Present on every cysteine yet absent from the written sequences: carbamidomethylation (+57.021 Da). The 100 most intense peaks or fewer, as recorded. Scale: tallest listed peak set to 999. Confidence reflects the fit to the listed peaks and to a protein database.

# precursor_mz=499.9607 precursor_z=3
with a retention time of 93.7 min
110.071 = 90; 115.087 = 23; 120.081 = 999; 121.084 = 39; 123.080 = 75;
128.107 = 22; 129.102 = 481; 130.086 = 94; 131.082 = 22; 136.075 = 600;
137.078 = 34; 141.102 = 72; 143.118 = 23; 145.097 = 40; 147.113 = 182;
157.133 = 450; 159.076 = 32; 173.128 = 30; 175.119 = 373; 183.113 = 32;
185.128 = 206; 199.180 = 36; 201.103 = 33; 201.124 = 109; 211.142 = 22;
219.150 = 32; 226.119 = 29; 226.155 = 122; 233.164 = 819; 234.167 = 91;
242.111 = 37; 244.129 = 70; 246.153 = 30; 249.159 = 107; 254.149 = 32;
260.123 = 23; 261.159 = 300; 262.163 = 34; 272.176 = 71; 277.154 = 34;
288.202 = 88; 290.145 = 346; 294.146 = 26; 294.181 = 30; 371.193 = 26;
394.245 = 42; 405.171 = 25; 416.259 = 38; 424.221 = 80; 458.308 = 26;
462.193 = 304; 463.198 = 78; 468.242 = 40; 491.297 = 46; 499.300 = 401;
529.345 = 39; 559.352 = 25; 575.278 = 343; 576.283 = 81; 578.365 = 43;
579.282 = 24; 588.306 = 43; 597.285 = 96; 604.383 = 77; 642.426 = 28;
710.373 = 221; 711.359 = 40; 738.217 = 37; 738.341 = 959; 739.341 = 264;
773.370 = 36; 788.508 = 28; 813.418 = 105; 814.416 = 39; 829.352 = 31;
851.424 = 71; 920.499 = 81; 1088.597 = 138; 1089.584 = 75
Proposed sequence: LAPKPAPILESSFK
Match probability: 99%
Molecular formula: C71H116N16O19
Theoretical neutral mass: 1496.8603 Da
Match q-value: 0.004
Protein: AP-3 complex subunit beta-2 (Ap3b2, Q9JME5)
Protein positions: 604-617
Organism: Mus musculus
Measured neutral mass: 1496.860 Da
Matched peaks: 120.081 immonium F | 121.084 immonium F iso1 | 129.102 y1-H2O | 130.086 y1-NH3 | 147.113 y1 | 157.133 a2 | 185.128 b2 | 277.154 y2-NH3 | 290.145 y5-H2O^2 | 294.181 y2 | 394.245 internal APKP | 468.242 y4 | 491.297 internal PKPAP | 578.365 b6 | 579.282 y5-H2O | 597.285 y5 | 604.383 internal PKPAPI | 710.373 y6 | 788.508 b8 | 920.499 y8 | 1088.597 y10

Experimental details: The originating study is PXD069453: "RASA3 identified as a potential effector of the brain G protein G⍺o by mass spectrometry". Source species: Mus musculus. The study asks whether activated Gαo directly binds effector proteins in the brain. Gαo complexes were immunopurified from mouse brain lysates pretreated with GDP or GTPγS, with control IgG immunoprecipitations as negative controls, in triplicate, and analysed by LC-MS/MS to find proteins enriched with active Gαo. Experimental condition: material: whole brain lysate immunoprecipitate; treatment: control IgG IP; extract: gel plug in-gel tryptic digest. Digested with trypsin. The measurements were made on Q Exactive Plus.